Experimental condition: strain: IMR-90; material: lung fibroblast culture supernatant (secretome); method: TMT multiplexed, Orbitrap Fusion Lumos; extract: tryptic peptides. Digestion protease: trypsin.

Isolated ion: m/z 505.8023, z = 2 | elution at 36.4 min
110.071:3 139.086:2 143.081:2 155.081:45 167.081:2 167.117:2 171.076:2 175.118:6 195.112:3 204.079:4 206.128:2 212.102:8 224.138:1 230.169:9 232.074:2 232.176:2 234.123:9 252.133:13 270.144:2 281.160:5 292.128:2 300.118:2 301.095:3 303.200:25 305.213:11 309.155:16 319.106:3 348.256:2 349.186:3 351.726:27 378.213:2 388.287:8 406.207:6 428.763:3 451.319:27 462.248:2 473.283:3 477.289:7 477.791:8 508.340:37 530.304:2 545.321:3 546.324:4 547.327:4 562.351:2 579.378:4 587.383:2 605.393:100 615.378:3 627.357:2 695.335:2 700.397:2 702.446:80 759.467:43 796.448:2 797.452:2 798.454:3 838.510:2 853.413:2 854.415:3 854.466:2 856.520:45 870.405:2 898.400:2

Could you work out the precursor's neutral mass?
The expression (m/z − 1.00728) × 2 evaluates to 1009.590 Da.

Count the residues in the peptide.
Peptide length = 8 residues.

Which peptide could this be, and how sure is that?
1. GPPGPPGK[TMTpro] 0.99

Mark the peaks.
b2: 155.081
int PP-CO: 167.117
int PP: 195.112
a3: 224.138
b3-H2O: 234.123
b3: 252.133
a4: 281.160
cleaved tag: 305.213
b4: 309.155
int PPGP: 349.186
y4++: 351.726
a5: 378.213
b5: 406.207
y6++: 428.763
y1: 451.319
y7++: 477.289
y7++ isotope: 477.791
y2: 508.340
y3-H2O: 587.383
y3: 605.393
y4: 702.446
y5: 759.467
y6: 856.520

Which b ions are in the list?
b2, b3, b4 and b5.

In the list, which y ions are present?
y1, y2, y3, y4, y5, y6 and y7.

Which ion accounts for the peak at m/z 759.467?
At m/z 759.467 the ion is y5, which denotes the last 5 residues (GPPGK), charge 1+.